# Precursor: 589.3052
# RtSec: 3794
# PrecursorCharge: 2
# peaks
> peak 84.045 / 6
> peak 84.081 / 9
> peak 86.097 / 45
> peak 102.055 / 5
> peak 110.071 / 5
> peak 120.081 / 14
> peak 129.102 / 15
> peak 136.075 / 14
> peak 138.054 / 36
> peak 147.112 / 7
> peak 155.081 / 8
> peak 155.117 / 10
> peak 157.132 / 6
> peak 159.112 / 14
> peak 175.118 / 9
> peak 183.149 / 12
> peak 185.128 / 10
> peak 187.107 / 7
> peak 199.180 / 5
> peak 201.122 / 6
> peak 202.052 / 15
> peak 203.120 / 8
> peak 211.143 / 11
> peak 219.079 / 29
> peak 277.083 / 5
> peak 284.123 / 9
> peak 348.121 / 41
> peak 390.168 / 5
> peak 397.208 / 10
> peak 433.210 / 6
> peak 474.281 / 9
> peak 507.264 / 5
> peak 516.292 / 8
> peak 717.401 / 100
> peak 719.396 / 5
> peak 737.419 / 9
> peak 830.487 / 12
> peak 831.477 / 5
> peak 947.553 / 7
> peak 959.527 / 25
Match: AM(+15.99)ELPIFGQR
Assignment confidence: 0.99
Lower-ranked matches: none close
PTMs: oxidation on M2
Explained intensity: 62%
Protein: Uncharacterized protein (A0A7M7TCF4)
Organism: Nasonia vitripennis
Neutral mass: 1176.596 Da
Residues whose order the peaks leave open: A1-M2, P5-I6, F7-Q9
Marked peaks: 175.118 y1, 507.264 y4, 717.401 y6, 830.487 y7, 959.527 y8, 219.079 b2, 348.121 b3, 155.081 b2-CH4SO, 284.123 b3-CH4SO, 397.208 b4-CH4SO, 183.149 int LP-CO, 211.143 int LP, 277.083 int M(+15.99)E, 390.168 int M(+15.99)EL, 84.045 immonium E-H2O, 86.097 immonium L/I, 102.055 immonium E, 120.081 immonium F

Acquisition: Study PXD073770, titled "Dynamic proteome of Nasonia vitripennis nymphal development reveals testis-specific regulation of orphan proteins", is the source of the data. The analysed material came from Nasonia vitripennis. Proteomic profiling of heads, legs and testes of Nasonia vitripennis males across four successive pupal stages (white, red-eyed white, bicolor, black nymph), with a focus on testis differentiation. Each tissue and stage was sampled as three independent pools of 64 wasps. The digesting enzyme was trypsin. Source instrument: Q Exactive HF.